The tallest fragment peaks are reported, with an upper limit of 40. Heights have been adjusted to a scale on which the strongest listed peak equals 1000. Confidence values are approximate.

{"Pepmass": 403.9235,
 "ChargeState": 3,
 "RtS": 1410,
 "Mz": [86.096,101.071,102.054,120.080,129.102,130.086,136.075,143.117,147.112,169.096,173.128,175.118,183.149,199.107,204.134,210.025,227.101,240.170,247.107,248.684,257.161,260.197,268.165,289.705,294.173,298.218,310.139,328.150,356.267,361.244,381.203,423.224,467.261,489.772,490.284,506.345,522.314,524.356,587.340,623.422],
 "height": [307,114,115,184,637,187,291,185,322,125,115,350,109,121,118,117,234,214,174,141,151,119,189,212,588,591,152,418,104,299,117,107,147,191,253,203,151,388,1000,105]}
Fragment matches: y1+ 147.112, y2+ 260.197, y3+ 361.244, y4+ 490.284, y5+ 587.340, y5++ 294.173, b2++ 129.102, b3+ 356.267, b5+ 524.356, b6+ 623.422, y1-NH3+ 130.086, b2-NH3+ 240.170, b5-H2O+ 506.345, PA internal 169.096, PE-CO internal 199.107, PE internal 227.101, VPA internal 268.165, PET-H2O internal 310.139, PET internal 328.150, L/I immonium 86.096, E immonium 102.054
Assignment: KKVPAVPETLK
Reliability: confident
Chemical formula: C56H100N14O15
Mass error: -0.5 ppm
Intensity explained: 63%
Backbone bonds with an ion: 8 of 10
Protein match: Large ribosomal subunit protein uL30 (Rpl7, P14148)
Species: Mus musculus
Stretches of unproven order: P4-A5

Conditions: Sample source (organism): Mus musculus. Experimental condition: material: keratinocytes; genotype: Cre-inducible TurboID-MAP3K1 transgenic. Proteins were digested with trypsin. Spectra were recorded on Orbitrap Eclipse using HCD fragmentation.